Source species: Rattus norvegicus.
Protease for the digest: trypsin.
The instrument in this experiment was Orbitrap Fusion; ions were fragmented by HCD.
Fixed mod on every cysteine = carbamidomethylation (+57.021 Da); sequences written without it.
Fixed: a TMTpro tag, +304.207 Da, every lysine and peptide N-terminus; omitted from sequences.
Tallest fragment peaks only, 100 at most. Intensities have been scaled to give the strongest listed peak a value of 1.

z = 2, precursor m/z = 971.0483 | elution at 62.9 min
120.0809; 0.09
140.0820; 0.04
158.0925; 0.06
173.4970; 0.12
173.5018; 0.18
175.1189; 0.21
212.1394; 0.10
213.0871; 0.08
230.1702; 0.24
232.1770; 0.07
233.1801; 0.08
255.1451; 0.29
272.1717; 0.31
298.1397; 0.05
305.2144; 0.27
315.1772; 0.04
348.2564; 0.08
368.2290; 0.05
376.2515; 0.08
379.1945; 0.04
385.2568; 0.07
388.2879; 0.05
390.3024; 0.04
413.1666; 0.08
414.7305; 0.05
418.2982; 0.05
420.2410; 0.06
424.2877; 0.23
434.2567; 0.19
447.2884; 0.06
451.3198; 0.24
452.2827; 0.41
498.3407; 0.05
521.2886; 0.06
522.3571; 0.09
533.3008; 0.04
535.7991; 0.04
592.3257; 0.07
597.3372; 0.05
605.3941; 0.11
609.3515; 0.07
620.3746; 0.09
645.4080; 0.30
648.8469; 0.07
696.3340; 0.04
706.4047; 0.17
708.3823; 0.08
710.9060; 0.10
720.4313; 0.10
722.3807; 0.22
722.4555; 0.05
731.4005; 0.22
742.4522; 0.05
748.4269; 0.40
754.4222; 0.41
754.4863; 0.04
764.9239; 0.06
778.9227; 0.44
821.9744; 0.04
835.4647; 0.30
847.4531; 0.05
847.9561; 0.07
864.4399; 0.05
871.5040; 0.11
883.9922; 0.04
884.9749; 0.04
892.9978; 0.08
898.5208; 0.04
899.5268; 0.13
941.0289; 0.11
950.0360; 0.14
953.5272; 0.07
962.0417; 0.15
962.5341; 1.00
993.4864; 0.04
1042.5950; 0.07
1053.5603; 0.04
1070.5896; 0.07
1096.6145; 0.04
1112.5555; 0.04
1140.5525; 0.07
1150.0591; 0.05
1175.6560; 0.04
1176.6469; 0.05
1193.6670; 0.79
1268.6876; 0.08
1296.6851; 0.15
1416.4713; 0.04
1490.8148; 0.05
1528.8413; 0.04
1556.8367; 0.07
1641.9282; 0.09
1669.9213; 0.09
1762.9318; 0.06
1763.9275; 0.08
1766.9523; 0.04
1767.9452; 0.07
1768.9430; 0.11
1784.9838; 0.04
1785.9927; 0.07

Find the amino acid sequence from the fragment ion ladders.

The precursor m/z of 971.0483 at charge 2+ translates to a neutral mass of 1940.082 Da.

Reading from the C-terminal end, the y series starts at water plus a proton (19.018):
y1 175.1189: +156.1011 = R
y2 272.1717: +97.0528 = P
y3 385.2568: +113.0851 = L/I
y4 498.3407: +113.0839 = L/I
y5 645.4080: +147.0673 = F
y7 871.5040: +226.0960 = perhaps E + P (order unknown)
y9 1096.6145: +225.1105 = perhaps P + Q (order unknown)
y10 1193.6670: +97.0525 = P
From the last y ion up to MH+: 747.42 = an unresolved gap

The b-ion series, read from the N-terminus, with a start of 1.007 (one proton):
b1 434.2567: +433.2494 = E with the terminal +304.21
b2 521.2886: +87.0319 = S
b3 592.3257: +71.0371 = A
b4 748.4269: +156.1012 = R
b? 1070.5896: +322.1627 = an unresolved gap
b? 1296.6851: +226.0955 = perhaps E + P (order unknown)
b? 1556.8367: +260.1516 = perhaps F + L/I (order unknown)
b? 1669.9213: +113.0846 = L/I
Last b ion to whole peptide (MH+, less water): 253.16 = perhaps P + R (order unknown)

What the steps support is ESARP[gap 225.1105][gap 226.0955]FLLPR; they leave the rest open. L stands for leucine or isoleucine, which have the same mass.

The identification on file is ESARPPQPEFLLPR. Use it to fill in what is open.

PQ weighs 225.111, for the gap of 225.1105.
PE weighs 226.095, for the gap of 226.0955.
Total: 1940.080 Da calculated, 1940.082 Da from the precursor.

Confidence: high, 99%
Labelled peaks:
120.0809 → imm(F)
158.0925 → y1-NH3
175.1189 → y1
255.1451 → y2-NH3
272.1717 → y2
305.2144 → tag ion
315.1772 → SAR internal
368.2290 → y3-NH3
385.2568 → y3
434.2567 → b1
498.3407 → y4
521.2886 → b2
535.7991 → b7^2+
592.3257 → b3
597.3372 → y10^2+
645.4080 → y5
648.8469 → b9^2+
696.3340 → PPQPEF internal
710.9060 → y12^2+
720.4313 → a4
722.3807 → b10^2+
731.4005 → b4-NH3
748.4269 → b4
754.4222 → y13^2+
778.9227 → b11^2+
835.4647 → b12^2+
871.5040 → y7
883.9922 → b13^2+
962.0417 → precursor-H2O^2+
962.5341 → precursor-NH3^2+
1042.5950 → a7
1053.5603 → b7-NH3
1070.5896 → b7
1096.6145 → y9
1175.6560 → y10-H2O
1176.6469 → y10-NH3
1193.6670 → y10
1268.6876 → a9
1296.6851 → b9
1490.8148 → y13-NH3
1528.8413 → a11
1556.8367 → b11
1641.9282 → a12
1669.9213 → b12